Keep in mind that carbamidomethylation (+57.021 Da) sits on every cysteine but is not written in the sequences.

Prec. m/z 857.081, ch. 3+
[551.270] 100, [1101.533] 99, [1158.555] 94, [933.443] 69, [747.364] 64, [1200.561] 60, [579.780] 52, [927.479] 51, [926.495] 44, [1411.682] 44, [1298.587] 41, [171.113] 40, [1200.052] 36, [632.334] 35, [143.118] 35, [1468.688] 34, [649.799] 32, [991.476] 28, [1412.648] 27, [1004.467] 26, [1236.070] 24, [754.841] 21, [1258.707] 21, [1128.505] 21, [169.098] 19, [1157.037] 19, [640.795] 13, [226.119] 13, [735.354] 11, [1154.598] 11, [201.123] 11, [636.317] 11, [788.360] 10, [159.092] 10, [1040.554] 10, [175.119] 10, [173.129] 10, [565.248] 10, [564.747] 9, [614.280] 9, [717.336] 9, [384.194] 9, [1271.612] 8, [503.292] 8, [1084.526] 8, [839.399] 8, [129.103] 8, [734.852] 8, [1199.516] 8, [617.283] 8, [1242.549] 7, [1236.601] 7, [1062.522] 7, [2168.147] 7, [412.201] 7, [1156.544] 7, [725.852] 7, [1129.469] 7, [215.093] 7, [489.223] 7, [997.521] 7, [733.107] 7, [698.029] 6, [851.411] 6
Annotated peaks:
  551.270 y9^2
  1101.533 y9
  1158.555 y10
  933.443 y7
  747.364 y6
  1200.561 y23^2 M+1
  579.780 y10^2
  1411.682 b15
  1298.587 b14
  171.113 b2
  1200.052 y23^2
  632.334 y5
  143.118 a2
  1468.688 b16
  649.799 b14^2
  991.476 y18^2
  1004.467 y8
  169.098 PA internal
  640.795 b14-H2O^2
  226.119 GPA internal
  735.354 b16^2 M+1
  636.317 y11^2
  159.092 imm W
  175.119 y1
  614.280 b13^2
  384.194 b5-H2O
  503.292 y4
  1084.526 y20^2
  734.852 b16^2
  412.201 b9-H2O^2
  1156.544 y22^2
  725.852 b16-H2O^2
  851.411 parent-NH3^3
Candidate: VASGSGEPREEAGALGPAWDESQLR
Match probability: 99%
Other contenders: none
Formula: C108H169N33O40 | Matched intensity: 71% | Cleavages seen: 14 of 24 | Measured neutral mass: 2568.221 Da | Stretches of unproven order: V1-A2, G4-S5, G6-E7, P8-G13, S22-L24

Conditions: Source species: Homo sapiens. Dissociation method: HCD.